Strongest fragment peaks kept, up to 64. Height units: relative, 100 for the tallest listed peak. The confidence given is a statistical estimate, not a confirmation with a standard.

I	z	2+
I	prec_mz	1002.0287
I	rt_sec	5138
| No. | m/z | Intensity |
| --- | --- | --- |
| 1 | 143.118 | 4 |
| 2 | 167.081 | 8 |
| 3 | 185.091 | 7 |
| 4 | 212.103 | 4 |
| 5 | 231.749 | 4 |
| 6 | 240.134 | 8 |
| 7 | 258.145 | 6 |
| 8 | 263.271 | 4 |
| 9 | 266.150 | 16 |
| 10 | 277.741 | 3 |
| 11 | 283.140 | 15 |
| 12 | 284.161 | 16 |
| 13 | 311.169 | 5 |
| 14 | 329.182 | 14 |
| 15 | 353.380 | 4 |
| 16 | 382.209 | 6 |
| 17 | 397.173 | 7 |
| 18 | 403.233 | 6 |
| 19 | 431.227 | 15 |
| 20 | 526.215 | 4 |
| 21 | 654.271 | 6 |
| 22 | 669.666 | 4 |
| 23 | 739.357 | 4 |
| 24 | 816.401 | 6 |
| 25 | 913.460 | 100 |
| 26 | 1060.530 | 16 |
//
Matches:
1) GTVAAPSVFIFPPSDEQLK [0.90]
Molecular formula: C93H143N21O28
Precursor mass error: +0.9 ppm
Matched intensity: 82%
Bond coverage: 5 of 18
Protein match: Immunoglobulin kappa light chain (P0DOX7)
Position in protein: 108-126
Taxon: Homo sapiens
Neutral mass: 2002.043 Da
Order taken from the database: G1-V3, A5-I10, P13-K19
Identified fragments:
mz,ion
167.08,internal PS-H2O
185.09,internal PS
240.13,b3-H2O
258.15,b3
266.15,internal PSV-H2O
284.16,internal PSV
311.17,b4-H2O
329.18,b4
382.21,b5-H2O
397.17,internal PPSD
431.23,internal PSVF
526.22,internal PPSDE
654.27,internal PPSDEQ
816.40,y7
913.46,y8
1060.53,y9

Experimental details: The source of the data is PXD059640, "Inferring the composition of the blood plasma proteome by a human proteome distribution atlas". The origin of the sample is Homo sapiens. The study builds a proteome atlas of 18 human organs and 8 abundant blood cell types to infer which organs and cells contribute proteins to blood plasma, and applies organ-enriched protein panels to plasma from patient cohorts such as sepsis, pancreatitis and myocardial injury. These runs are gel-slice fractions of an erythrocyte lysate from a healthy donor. Proteins were subjected to digestion with trypsin. Tandem mass spectra were obtained on Q Exactive by means of HCD fragmentation.